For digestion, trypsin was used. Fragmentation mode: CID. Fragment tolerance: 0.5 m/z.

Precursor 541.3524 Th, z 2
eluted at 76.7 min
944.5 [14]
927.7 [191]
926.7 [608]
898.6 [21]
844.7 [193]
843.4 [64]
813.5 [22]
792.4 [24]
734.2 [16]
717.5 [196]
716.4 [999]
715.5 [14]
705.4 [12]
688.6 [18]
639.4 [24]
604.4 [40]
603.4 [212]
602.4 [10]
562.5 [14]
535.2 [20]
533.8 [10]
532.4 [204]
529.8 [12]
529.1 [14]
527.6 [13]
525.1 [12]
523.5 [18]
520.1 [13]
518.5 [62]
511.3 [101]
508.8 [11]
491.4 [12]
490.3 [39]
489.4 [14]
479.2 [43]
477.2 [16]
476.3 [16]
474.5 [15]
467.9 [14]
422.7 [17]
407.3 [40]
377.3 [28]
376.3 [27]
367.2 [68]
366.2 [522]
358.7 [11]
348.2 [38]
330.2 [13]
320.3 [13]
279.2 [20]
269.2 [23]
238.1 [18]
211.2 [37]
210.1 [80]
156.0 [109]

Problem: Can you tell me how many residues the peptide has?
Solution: Residue count: 7.

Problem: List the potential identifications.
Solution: [TMT6plex]-FLIIPLH - almost certain, 99%

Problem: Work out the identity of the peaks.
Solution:
b4 716.4
b6 926.7
y3 366.2
b3 603.4
p-H2O^2 532.4
b4 13C 717.5
b6 13C 927.7
y1 156.0
y3 13C 367.2
y4 479.2
b3 13C 604.4
b2 490.3
y3-H2O 348.2
b1 377.3
y2 269.2
b5 813.5
a6 898.6
b2 13C 491.4

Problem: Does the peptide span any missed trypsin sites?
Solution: No missed sites.

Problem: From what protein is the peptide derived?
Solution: ATP-dependent DNA/RNA helicase DHX36 (DHX36, Q9H2U1), residues 519 to 525.

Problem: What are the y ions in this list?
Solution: y1, y2, y3 and y4.